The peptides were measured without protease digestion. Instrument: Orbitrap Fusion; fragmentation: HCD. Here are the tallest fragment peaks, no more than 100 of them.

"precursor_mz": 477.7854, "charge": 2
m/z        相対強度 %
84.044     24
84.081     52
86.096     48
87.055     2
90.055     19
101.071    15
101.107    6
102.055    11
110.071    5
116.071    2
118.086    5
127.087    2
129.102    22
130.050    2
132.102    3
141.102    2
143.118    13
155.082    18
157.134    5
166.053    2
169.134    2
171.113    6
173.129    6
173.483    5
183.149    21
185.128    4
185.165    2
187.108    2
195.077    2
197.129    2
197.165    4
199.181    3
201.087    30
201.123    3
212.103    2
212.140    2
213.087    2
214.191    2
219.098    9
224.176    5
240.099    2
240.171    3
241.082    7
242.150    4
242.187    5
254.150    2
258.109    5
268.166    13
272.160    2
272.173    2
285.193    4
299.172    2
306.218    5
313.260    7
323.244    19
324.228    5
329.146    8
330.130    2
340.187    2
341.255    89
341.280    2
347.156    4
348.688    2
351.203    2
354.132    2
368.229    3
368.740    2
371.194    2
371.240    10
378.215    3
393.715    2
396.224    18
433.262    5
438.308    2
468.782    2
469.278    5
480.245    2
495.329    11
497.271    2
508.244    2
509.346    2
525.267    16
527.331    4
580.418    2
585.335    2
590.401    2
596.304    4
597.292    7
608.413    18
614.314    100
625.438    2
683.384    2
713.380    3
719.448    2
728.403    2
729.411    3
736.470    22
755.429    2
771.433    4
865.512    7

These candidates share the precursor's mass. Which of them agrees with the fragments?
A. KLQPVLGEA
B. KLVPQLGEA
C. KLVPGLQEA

Answer C: KLVPGLQEA.

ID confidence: confident
What each peak is: 90.055: y1, 219.098: y2, 347.156: y3, 614.314: y6, 713.380: y7, 242.187: b2, 341.255: b3, 438.308: b4, 495.329: b5, 608.413: b6, 736.470: b7, 368.740: b7^2, 865.512: b8, 433.262: b8^2, 201.087: y2-H2O, 329.146: y3-H2O, 330.130: y3-NH3, 596.304: y6-H2O, 597.292: y6-NH3, 224.176: b2-H2O, 323.244: b3-H2O, 324.228: b3-NH3, 590.401: b6-H2O, 719.448: b7-NH3, 101.107: a1, 214.191: a2, 313.260: a3, 580.418: a6, 468.782: parent-H2O^2, 127.087: PG-CO internal, 143.118: GL-CO internal, 155.082: PG internal, 169.134: VP-CO internal, 171.113: GL internal, 197.129: VP internal, 240.099: QE-H2O internal, 242.150: LQ internal, 254.150: VPG internal, 258.109: QE internal, 268.166: PGL internal, 299.172: GLQ internal, 371.194: LQE internal, 396.224: PGLQ internal, 525.267: PGLQE internal, 84.044: immonium E-H2O, 84.081: immonium K-NH3, 86.096: immonium L/I, 101.071: immonium Q, 102.055: immonium E